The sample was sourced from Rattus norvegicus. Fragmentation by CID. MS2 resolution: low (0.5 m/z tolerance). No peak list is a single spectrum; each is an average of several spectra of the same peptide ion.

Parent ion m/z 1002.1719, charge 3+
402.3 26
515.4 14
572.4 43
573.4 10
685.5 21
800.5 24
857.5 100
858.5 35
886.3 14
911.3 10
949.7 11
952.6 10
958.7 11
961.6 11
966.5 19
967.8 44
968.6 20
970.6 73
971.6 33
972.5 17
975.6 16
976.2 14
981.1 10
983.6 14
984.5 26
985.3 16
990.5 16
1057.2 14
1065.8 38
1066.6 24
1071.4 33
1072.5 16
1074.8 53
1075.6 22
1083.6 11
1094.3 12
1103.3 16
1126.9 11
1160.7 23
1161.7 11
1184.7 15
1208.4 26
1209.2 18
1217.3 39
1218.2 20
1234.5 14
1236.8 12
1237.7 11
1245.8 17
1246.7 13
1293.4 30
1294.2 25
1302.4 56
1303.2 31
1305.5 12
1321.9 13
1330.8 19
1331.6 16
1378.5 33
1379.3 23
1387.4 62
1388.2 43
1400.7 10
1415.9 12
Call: GHTEIDTAFVYANGQSETILGDLGLGLGR, 0.99
Mods: none | Chemical formula: C131H206N36O45 | Share of listed intensity explained: 62% | Backbone bonds with an ion: 16 of 28
Peaks accounted for: 402.3 y4 | 515.4 y5 | 572.4 y6 | 685.5 y7 | 800.5 y8 | 857.5 y9 | 970.6 y10 | 1083.6 y11 | 1184.7 y12 | 1400.7 y14 | 886.3 y18(2+) | 967.8 y19(2+) | 1071.4 b10 | 1305.5 b12 | 961.6 b18(2+) | 1074.8 b20(2+) | 1103.3 b21(2+) | 1160.7 b22(2+) | 1217.3 b23(2+) | 1245.8 b24(2+) | 1302.4 b25(2+) | 1330.8 b26(2+) | 1387.4 b27(2+) | 1415.9 b28(2+) | 958.7 y19-18(2+) | 1094.3 b21-18(2+) | 1236.8 b24-18(2+) | 1293.4 b25-18(2+) | 1321.9 b26-18(2+) | 952.6 y10-18 or b18-18(2+) | 1234.5 y24(2+) or b11 | 573.4 y6 isotope | 858.5 y9 isotope | 971.6 y10 isotope | 1072.5 b10 isotope